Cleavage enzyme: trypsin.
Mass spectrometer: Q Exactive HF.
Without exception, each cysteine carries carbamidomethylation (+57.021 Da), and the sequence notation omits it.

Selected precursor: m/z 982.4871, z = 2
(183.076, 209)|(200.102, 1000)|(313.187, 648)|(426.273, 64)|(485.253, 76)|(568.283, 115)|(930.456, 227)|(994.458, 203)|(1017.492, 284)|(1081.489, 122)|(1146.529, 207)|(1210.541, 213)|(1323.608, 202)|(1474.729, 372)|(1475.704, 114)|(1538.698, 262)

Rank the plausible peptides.
- AQIISQLESPHQM[Oxidation]FYR - 0.99

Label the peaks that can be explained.
ion	m/z
b2	200.102
b3	313.187
y8-CH4SO	1017.492
y12	1538.698
y7-CH4SO	930.456
y9	1210.541
b2-NH3	183.076
y9-CH4SO	1146.529
y7	994.458
y10	1323.608
y8	1081.489
y3	485.253
b4	426.273

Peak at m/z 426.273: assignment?
m/z 426.273 corresponds to b4, i.e. the first 4 residues (AQII), charge 1+.

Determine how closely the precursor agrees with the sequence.
Against the calculated m/z of 982.4884, the error is -1.3 ppm.

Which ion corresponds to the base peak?
It is b2 at m/z 200.102: the first 2 residues (AQ), charge 1+.

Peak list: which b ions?
b2, b3 and b4.